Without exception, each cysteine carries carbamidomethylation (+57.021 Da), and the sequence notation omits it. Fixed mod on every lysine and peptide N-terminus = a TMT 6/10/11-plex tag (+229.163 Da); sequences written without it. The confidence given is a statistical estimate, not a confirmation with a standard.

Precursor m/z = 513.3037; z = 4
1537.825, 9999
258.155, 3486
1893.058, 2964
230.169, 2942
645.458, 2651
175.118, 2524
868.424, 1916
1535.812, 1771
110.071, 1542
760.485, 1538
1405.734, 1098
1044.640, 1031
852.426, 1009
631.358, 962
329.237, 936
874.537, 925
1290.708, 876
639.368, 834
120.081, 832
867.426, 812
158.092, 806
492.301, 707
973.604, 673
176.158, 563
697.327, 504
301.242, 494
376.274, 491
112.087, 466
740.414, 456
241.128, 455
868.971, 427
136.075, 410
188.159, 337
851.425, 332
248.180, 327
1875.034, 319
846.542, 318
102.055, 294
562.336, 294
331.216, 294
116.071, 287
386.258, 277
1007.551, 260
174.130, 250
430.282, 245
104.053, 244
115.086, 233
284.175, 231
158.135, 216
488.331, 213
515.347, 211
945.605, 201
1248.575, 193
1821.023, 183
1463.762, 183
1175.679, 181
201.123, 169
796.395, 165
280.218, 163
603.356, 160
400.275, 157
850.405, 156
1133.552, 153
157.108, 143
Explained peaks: 175.118 -> y1 +R; 645.458 -> y3 +IK; 760.485 -> y4 +D; 1463.762 -> y11; 874.537 -> b4; 973.604 -> b5 +V; 1044.640 -> b6 +A; 1175.679 -> b7 +M; 1290.708 -> b8 +D; 1405.734 -> b9 +D; 157.108 -> y1-H2O; 158.092 -> y1-NH3; 515.347 -> y2-NH3; 846.542 -> a4; 945.605 -> a5; 102.055 -> imm(E); 104.053 -> imm(M); 112.087 -> imm(R-NH3); 230.169 -> tag ion
Sequence: KGTEVAMDDIKR (0.99)
PTMs: only the fixed ones | Formula: C80[13C]12H159N20[15N]3O26S | Calculated monoisotopic mass: 2049.1861 Da | Error: -0.2 ppm | Matched intensity: 32% | Bond coverage: 8 of 11

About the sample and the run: organism=Nematostella vectensis. Conditions of this sample: material: decellularized mesoglea (extracellular matrix). The enzyme used for digestion was trypsin. Data acquired on Q Exactive.